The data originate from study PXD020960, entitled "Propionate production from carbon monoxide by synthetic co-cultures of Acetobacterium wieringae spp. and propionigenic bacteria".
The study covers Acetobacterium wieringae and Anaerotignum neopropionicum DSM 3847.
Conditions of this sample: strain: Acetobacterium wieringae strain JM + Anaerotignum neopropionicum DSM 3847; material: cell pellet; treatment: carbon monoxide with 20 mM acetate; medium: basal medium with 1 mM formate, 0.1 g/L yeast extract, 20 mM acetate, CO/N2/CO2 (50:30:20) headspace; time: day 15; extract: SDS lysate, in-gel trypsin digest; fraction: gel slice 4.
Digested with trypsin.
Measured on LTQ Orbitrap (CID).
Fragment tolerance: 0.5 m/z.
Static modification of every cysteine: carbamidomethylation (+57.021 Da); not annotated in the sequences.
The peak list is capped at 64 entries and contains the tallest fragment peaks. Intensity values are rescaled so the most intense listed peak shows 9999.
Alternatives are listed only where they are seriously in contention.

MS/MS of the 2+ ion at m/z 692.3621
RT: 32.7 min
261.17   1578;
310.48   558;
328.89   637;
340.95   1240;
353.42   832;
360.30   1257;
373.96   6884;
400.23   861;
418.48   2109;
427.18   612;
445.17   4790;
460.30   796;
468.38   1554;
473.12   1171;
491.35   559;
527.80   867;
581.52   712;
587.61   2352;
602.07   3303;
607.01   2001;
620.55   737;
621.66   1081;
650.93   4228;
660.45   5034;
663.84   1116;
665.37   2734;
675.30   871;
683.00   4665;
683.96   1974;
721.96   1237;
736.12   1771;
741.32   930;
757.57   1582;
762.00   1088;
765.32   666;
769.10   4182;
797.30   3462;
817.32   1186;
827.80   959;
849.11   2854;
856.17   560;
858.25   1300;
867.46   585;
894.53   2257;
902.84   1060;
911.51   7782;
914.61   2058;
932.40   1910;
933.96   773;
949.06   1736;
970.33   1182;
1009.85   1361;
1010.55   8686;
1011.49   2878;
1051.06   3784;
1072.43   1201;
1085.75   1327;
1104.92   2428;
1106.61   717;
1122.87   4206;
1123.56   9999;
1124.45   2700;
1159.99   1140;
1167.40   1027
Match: M(ox)ILVNTDYITGK
Conf.: 0.98
Other possibilities: n/a
Chemical formula: C61H102N14O20S
Monoisotopic mass: 1382.7116 Da
Share of listed intensity explained: 40%
Source protein: UPF0145 protein CLNEO_12360 (CLNEO_12360, A0A136WFI2)
Residues: 1-12
Species: Anaerotignum neopropionicum
Observed mass: 1382.710 Da
Residues whose order the peaks leave open: M1-I2, T6-D7, I9-K12
Annotated peaks: 418.48 y4, 581.52 y5, 797.30 y7, 911.51 y8, 1010.55 y9, 1123.56 y10, 261.17 b2, 373.96 b3, 473.12 b4, 400.23 y4-H2O, 894.53 y8-NH3, 1106.61 y10-NH3, 683.00 p-H2O 2+, 1011.49 y9 isotope, 1124.45 y10 isotope